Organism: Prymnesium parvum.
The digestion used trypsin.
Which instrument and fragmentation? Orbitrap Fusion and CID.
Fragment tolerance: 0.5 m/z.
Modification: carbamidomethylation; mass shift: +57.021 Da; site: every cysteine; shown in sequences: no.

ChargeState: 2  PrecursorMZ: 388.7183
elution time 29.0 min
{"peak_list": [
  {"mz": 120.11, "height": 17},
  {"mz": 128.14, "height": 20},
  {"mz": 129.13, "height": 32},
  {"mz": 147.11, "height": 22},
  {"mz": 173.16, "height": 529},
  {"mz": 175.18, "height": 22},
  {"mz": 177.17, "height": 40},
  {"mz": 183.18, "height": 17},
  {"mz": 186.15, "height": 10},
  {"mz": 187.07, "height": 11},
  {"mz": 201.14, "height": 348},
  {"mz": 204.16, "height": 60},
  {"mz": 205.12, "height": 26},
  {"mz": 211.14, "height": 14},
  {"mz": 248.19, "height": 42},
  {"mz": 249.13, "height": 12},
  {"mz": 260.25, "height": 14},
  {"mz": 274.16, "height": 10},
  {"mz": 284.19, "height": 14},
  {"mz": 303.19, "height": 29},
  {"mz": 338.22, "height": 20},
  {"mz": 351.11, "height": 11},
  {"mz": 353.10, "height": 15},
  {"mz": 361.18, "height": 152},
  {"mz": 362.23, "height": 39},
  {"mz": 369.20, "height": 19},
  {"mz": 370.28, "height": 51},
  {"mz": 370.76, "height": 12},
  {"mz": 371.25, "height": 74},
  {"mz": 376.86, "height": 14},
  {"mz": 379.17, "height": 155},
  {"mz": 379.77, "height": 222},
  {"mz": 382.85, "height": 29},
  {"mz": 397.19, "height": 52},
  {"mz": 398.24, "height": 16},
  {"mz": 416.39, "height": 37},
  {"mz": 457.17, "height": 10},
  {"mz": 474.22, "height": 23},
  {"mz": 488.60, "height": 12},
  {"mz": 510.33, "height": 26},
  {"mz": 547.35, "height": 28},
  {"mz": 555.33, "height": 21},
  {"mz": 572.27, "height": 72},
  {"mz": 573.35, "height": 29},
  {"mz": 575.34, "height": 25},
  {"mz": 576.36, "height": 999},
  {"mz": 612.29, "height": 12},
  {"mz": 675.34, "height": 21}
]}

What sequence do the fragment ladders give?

For precursor m/z 388.7183 and charge 2+: neutral mass 775.422 Da.

y ladder as read from the C-terminus, with water plus a proton (19.018) as the base:
y1 147.11: +128.09 = K/Q
y2 204.16: +57.05 = G
y3 303.19: +99.03 = V
y4 416.39: +113.20 = L/I
y5 576.36: +159.97 = C(+57.02)
y6 675.34: +98.98 = V
Interval from the last y ion to the full peptide (MH+): 101.09 = T

b ladder, read from the N-terminal end, beginning with a proton (1.007):
b2 201.14: +200.13 = a gap consistent with A + E, or L/I + S, or T + V
b3 361.18: +160.04 = C(+57.02)
b4 474.22: +113.04 = L/I
b5 573.35: +99.13 = V
From the last b ion to the whole peptide (MH+ - H2O): 185.07 = a gap consistent with A + N, or G + K/Q

We match the spectrum to TVCLVGK, calculated mass 775.426 Da. Caveat: nothing in these steps tells L from I or K from Q.

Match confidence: almost certain, 99%
Ions assigned: 129.13 = y1-H2O; 147.11 = y1; 173.16 = a2; 201.14 = b2; 204.16 = y2; 303.19 = y3; 361.18 = b3; 362.23 = b3 iso1; 379.77 = prec-H2O^2+; 416.39 = y4; 474.22 = b4; 555.33 = b5-H2O; 573.35 = b5; 576.36 = y5; 675.34 = y6